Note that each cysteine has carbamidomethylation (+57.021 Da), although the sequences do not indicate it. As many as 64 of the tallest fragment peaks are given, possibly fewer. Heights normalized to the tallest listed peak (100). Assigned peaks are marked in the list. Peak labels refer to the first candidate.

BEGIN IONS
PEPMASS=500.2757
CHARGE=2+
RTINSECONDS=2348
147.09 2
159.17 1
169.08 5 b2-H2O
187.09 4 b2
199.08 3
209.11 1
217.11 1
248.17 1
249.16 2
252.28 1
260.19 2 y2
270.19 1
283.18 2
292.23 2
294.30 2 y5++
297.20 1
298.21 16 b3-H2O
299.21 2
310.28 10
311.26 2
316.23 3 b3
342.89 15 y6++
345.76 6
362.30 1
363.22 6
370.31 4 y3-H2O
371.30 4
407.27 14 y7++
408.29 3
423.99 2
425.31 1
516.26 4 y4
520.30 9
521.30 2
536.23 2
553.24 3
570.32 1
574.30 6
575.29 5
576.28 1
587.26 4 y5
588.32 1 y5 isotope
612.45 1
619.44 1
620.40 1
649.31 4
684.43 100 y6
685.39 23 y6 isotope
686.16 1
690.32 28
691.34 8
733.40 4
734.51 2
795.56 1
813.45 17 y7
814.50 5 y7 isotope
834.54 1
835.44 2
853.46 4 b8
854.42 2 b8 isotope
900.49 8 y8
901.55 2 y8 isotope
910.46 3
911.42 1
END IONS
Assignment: VSEPAQQLK [0.99]
Modified residues: none | Formula: C43H74N12O15 | Theoretical neutral mass: 998.5397 Da | Precursor error: -2.8 ppm | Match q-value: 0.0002

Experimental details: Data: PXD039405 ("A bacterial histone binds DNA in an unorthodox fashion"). Sample conditions: organism: Bdellovibrio bacteriovorus; material: cells; extract: sucrose gradient top fraction (soluble cytosolic proteins); method: LTQ Orbitrap Velos, CID, 120 min stepped gradient. The protein sample was treated with trypsin for digestion. Fragmentation: CID. MS2 resolution: low (0.5 m/z tolerance).